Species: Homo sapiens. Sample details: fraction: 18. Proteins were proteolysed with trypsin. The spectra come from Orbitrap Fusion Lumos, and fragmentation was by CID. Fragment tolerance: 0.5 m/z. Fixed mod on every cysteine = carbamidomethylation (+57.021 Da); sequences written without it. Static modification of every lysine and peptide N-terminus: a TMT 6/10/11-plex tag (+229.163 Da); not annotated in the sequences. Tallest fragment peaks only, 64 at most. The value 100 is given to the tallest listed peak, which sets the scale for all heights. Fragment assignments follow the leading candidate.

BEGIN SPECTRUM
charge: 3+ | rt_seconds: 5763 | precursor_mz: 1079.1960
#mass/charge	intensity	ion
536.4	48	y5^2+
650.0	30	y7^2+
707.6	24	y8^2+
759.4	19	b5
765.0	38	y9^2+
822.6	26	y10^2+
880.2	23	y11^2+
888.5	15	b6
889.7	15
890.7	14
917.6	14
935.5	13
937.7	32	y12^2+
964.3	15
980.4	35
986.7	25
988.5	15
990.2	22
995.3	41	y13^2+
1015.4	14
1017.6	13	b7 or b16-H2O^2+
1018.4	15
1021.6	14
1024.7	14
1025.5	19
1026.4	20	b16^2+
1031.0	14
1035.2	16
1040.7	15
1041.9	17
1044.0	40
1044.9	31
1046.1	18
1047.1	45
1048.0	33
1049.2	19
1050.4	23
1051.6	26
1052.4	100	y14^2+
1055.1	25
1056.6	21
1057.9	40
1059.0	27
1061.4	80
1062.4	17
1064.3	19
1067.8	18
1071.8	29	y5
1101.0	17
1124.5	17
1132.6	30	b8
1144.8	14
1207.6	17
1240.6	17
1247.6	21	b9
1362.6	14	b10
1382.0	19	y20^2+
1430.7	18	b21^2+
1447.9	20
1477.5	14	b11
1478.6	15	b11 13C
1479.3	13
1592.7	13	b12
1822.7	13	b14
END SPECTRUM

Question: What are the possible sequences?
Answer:
1) IMGVEEEDDDDDDDDNLPQLKK [0.99]